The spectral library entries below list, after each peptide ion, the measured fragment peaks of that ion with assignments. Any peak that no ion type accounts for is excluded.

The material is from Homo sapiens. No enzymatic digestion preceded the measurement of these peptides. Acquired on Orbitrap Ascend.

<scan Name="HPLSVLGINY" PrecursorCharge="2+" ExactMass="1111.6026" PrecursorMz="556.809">
<x>110.071 136.076 182.081 235.119 279.098 296.124 534.308 647.389 686.400 704.412 799.482 817.497 931.538</x>
<height>0.089 1.000 0.238 0.246 0.208 0.229 0.126 0.172 0.166 0.756 0.134 0.456 0.196</height>
<ion>"Imm-H" "Imm-Y" "y1" "b2" "y2-NH3" "y2" "b5" "b6" "b7-H2O" "b7" "b8-H2O" "b8" "b9"</ion>
</scan>
P(correct): 99%

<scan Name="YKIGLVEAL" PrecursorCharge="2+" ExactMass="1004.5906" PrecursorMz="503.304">
<x>132.102 136.076 173.092 183.077 201.087 201.124 203.139 229.119 270.182 284.197 292.166 300.156 314.172 332.182 383.266 399.224 405.250 412.292 413.240 462.272 575.356 583.346 646.432 674.425 714.441 785.457 803.468 842.537 846.510 856.493 874.505</x>
<height>0.613 0.250 0.056 0.055 0.062 0.095 0.631 0.142 0.102 0.092 0.304 0.099 0.095 0.058 0.099 0.112 0.135 0.087 0.078 0.054 0.245 0.136 0.168 0.440 0.102 0.082 1.000 0.176 0.186 0.110 0.865</height>
<ion>"y1" "Imm-Y" "EA-CO internal" "EA-H2O internal" "EA internal" "VE-CO internal" "y2" "VE internal" "GLV internal" "IGL internal" "b2" "VEA internal" "y3-H2O" "y3" "IGLV internal" "GLVE internal" "b3" "KIGL internal" "y4-H2O" "b4" "b5" "y6-H2O" "a6" "b6" "y7" "b7-H2O" "b7" "y8" "a8" "b8-H2O" "b8"</ion>
</scan>
P(correct): 99%

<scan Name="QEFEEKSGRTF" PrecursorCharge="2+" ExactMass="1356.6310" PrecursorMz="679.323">
<x>120.081 230.114 240.098 241.082 258.109 388.150 406.162 477.240 480.256 517.194 567.289 645.254 670.812 695.383 824.427 935.459 953.469 1100.538 1229.589 1357.638</x>
<height>0.081 0.035 0.054 0.025 0.043 0.033 0.019 0.022 0.044 0.015 0.173 0.021 0.427 0.137 0.147 0.035 0.118 0.422 0.053 1.000</height>
<ion>"Imm-F" "a2" "b2-H2O" "b2-NH3" "b2" "b3-NH3" "EFE internal" "y8^2" "y4" "b4-NH3" "y5" "b5-H2O" "prec-NH3^2" "y6" "y7" "y8-H2O" "y8" "y9" "y10" "prec"</ion>
</scan>
P(correct): 99%

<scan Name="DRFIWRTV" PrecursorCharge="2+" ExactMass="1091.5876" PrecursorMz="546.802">
<x>120.081 255.109 674.398 821.469 874.469 977.569 1092.596</x>
<height>0.025 0.015 0.011 0.027 0.026 0.176 1.000</height>
<ion>"Imm-F" "b2-NH3" "y5" "y6" "b6" "y7" "prec"</ion>
</scan>
P(correct): 99%